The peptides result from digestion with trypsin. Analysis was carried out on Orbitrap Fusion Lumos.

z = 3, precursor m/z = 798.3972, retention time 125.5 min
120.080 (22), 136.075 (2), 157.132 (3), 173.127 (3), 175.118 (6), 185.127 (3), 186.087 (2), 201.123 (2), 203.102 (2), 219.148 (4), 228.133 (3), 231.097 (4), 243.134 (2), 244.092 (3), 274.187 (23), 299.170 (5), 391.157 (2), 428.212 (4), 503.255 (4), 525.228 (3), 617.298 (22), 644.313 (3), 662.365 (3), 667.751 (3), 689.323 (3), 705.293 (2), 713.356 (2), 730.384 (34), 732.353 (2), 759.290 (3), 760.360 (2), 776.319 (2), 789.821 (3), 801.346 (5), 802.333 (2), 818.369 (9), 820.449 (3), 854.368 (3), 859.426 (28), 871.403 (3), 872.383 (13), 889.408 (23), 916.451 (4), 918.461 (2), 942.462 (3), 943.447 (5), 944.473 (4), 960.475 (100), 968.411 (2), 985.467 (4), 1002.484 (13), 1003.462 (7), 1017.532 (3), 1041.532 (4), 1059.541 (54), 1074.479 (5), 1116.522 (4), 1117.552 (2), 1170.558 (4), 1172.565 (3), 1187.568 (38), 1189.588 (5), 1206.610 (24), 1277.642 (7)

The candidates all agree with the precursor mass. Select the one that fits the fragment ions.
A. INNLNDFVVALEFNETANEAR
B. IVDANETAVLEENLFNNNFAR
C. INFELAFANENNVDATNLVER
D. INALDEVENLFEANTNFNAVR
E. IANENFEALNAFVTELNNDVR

E. Number of matched b and y ions: 3 for A, 1 for B, 2 for C, 4 for D and 19 for E.

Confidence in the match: very strong, 99%
Peak labels:
imm. F: 120.080
a_2: 157.132
internal VT-CO: 173.127
y_1: 175.118
b_2: 185.127
internal AN: 186.087
internal VT: 201.123
internal TE-CO: 203.102
internal LN: 228.133
internal TE: 231.097
internal EL: 243.134
internal NE: 244.092
y_2: 274.187
b_3: 299.170
internal ENF: 391.157
b_4: 428.212
y_4: 503.255
b_5-NH3: 525.228
y_5: 617.298
b_6: 689.323
y_6-NH3: 713.356
y_6: 730.384
b_7-NH3: 801.346
b_7: 818.369
y_7: 859.426
b_8-H2O: 871.403
b_8-NH3: 872.383
b_8: 889.408
y_8-H2O: 942.462
y_8-NH3: 943.447
y_8: 960.475
b_9-NH3: 985.467
b_9: 1002.484
y_9-H2O: 1041.532
y_9: 1059.541
b_10: 1116.522
b_11: 1187.568
y_10-NH3: 1189.588
y_10: 1206.610
y_11: 1277.642